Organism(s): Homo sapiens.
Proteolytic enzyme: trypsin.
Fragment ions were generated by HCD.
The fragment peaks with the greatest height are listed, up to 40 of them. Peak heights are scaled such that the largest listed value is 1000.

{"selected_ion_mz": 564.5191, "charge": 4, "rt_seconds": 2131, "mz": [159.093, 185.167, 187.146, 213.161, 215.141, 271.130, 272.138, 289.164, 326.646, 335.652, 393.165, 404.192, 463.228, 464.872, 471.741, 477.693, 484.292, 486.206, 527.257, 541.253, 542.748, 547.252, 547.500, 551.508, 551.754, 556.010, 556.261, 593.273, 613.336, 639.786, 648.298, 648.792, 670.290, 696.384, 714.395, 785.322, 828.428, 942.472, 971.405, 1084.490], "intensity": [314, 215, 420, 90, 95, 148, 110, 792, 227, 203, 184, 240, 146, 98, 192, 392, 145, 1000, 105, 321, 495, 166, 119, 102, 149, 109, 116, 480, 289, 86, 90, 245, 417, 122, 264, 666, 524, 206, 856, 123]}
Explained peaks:
289.164  y2 +NR
404.192  y3 +D
541.253  y4 +H
271.130  y4^2
670.290  y5 +E
335.652  y5^2
785.322  y6 +D
393.165  y6^2
971.405  y7 +W
486.206  y7^2
1084.490  y8 +I
542.748  y8^2
593.273  y9^2 +T
213.161  b2 +VL
484.292  b4 +RN[Deamidated]
613.336  b5 +E
828.428  b7 +TN
942.472  b8 +N
471.741  b8^2
272.138  y2-17
326.646  y5-18^2
477.693  y7-17^2
648.298  y10-18^2
648.792  y10-17^2
463.228  b8-17^2
527.257  b9-17^2
185.167  a2
187.146  internal TI-28
215.141  internal TI
159.093  imm(W)
Candidate: VLRN[Deamidated]ETNNQTIWDEHDNR 99%
Taxon: Homo sapiens
Order taken from the database: V1-L2, R3-N4, T6-N7, N17-R18